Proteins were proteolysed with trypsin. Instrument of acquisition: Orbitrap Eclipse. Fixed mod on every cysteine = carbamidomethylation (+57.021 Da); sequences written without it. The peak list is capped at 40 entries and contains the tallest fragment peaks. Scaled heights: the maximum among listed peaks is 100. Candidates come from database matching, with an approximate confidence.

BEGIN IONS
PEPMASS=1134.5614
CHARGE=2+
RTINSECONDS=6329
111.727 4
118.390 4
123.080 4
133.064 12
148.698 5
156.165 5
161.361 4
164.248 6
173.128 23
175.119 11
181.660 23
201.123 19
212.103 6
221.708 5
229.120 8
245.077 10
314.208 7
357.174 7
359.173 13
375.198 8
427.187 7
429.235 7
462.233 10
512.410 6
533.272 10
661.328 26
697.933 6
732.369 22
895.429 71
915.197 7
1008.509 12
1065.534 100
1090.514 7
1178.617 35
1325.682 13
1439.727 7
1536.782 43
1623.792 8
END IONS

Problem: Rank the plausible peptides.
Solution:
#1 SLLDESSPNFLGIYAGAASAER: 99%

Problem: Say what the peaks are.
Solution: 175.119 y1 | 375.198 y3 | 462.233 y4 | 533.272 y5 | 661.328 y7 | 732.369 y8 | 895.429 y9 | 1008.509 y10 | 1065.534 y11 | 1178.617 y12 | 1325.682 y13 | 1439.727 y14 | 1623.792 y16 | 201.123 b2 | 314.208 b3 | 429.235 b4 | 1090.514 b10 | 1536.782 b14 | 173.128 a2 | 212.103 int PN | 229.120 int LD | 245.077 int DE | 359.173 int PNF